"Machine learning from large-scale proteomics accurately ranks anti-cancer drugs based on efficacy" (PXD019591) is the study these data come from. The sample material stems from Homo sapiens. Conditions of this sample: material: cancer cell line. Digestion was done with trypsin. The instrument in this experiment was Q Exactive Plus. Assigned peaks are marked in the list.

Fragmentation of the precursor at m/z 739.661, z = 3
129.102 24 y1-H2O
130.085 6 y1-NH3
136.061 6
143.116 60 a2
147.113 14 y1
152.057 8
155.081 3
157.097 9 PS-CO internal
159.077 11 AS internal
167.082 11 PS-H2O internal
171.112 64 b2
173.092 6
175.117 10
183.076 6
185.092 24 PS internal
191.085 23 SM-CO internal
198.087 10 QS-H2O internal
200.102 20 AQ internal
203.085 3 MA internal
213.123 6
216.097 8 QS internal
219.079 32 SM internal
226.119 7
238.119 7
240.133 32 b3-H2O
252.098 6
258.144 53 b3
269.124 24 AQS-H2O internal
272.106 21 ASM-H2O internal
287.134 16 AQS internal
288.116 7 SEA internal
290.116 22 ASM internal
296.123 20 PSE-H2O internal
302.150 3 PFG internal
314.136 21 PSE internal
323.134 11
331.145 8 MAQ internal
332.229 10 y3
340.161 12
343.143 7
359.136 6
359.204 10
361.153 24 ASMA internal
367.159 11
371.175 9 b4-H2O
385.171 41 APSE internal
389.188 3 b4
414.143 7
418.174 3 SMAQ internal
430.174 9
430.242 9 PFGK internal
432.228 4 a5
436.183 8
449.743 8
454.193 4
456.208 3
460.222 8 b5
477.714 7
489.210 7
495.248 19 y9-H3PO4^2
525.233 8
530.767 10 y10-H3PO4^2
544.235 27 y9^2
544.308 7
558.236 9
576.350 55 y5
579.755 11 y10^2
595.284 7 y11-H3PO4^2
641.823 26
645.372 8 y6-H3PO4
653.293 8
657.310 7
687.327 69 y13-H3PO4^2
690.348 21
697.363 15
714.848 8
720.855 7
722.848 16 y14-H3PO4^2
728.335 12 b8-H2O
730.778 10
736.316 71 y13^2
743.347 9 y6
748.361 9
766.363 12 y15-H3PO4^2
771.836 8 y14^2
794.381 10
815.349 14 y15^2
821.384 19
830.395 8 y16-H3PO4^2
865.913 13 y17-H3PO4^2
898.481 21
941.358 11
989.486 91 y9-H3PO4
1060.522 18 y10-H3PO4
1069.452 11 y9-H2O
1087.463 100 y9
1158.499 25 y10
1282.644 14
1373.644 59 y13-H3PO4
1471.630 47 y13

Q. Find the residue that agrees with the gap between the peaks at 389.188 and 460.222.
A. The residue matching the gap of 71.034 is alanine (A), residue mass 71.037.

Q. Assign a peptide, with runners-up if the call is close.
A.
1. VASMAQSAPSEAPSC[Carbamidomethyl]S[Phospho]PFGKK: confident

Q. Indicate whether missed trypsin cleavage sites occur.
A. Uncut after K20; total 1.

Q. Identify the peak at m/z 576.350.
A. You are looking at y5 at m/z 576.350, which corresponds to the last 5 residues (PFGKK), charge 1+.

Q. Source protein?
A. 55 kDa erythrocyte membrane protein (MPP1, Q00013), residues 228 to 248.